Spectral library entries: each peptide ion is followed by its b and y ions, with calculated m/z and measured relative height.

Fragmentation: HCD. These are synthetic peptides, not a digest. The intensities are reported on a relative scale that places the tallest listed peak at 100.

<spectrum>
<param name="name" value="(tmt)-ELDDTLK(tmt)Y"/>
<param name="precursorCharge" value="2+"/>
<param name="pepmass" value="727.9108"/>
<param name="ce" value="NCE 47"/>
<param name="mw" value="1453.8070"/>
<m_z>359.213 472.297 539.339 587.324 652.423 702.351 753.471 803.398 868.498 916.482 983.525 1096.609</m_z>
<height>75 16 24 47 7 100 11 28 6 7 3 1</height>
<assignment>"b(1)" "b(2)" "y(2)" "b(3)" "y(3)" "b(4)" "y(4)" "b(5)" "y(5)" "b(6)" "y(6)" "y(7)"</assignment>
</spectrum>

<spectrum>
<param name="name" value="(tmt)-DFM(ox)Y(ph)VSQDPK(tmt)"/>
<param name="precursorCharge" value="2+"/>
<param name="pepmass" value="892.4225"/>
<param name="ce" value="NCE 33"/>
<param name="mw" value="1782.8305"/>
<m_z>345.197 376.276 473.328 492.266 588.355 639.301 803.446 882.331 902.514 981.399 1311.517</m_z>
<height>10 4 100 4 2 1 3 2 1 2 14</height>
<assignment>"b(1)" "y(1)" "y(2)" "b(2)" "y(3)" "b(3)" "y(5)" "b(4)" "y(6)" "b(5)" "b(8)"</assignment>
</spectrum>

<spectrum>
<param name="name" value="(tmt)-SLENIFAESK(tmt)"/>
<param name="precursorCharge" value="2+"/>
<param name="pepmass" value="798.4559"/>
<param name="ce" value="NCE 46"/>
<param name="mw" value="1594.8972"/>
<m_z>317.202 376.276 430.286 463.308 559.329 592.350 663.387 673.372 786.456 810.456 923.540 933.524 1004.561 1037.583 1133.604</m_z>
<height>96 24 40 34 81 14 15 100 23 14 2 11 4 1 1</height>
<assignment>"b(1)" "y(1)" "b(2)" "y(2)" "b(3)" "y(3)" "y(4)" "b(4)" "b(5)" "y(5)" "y(6)" "b(6)" "b(7)" "y(7)" "b(8)"</assignment>
</spectrum>

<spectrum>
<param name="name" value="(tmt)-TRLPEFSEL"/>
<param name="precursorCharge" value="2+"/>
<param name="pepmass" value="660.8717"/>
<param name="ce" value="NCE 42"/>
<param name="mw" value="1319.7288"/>
<m_z>132.102 261.145 331.218 348.177 349.232 413.753 487.319 495.245 530.803 595.324 600.403 697.456 721.340 826.498 973.567 990.525 1060.599 1189.641</m_z>
<height>31 4 12 3 11 100 28 2 23 20 6 1 7 20 4 2 2 2</height>
<assignment>"y(1)" "y(2)" "b(1)" "y(3)" "b(4)^2+" "b(5)^2+" "b(2)" "y(4)" "b(7)^2+" "b(8)^2+" "b(3)" "b(4)" "y(6)" "b(5)" "b(6)" "y(8)" "b(7)" "b(8)"</assignment>
</spectrum>

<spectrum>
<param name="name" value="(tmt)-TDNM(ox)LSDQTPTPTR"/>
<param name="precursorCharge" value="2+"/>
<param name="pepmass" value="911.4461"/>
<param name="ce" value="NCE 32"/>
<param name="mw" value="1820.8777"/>
<m_z>175.119 331.218 373.219 446.245 560.288 571.320 800.426 1002.485 1022.466 1376.647</m_z>
<height>12 12 12 75 12 25 100 12 38 12</height>
<assignment>"y(1)" "b(1)" "y(3)" "b(2)" "b(3)" "y(5)" "y(7)" "y(9)" "b(7)" "y(12)"</assignment>
</spectrum>

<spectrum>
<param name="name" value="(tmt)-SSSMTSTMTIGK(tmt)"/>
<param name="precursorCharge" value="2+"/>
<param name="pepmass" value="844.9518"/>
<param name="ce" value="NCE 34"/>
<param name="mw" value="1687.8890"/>
<m_z>317.202 376.276 404.234 433.297 491.266 546.381 622.307 647.429 723.354 778.469 810.386 879.517 911.434 966.549 1042.475 1067.597 1143.522 1198.637 1256.606 1285.669 1313.628 1372.701</m_z>
<height>32 37 19 100 30 32 38 34 32 25 21 17 31 26 22 23 32 9 8 8 4 7</height>
<assignment>"b(1)" "y(1)" "b(2)" "y(2)" "b(3)" "y(3)" "b(4)" "y(4)" "b(5)" "y(5)" "b(6)" "y(6)" "b(7)" "y(7)" "b(8)" "y(8)" "b(9)" "y(9)" "b(10)" "y(10)" "b(11)" "y(11)"</assignment>
</spectrum>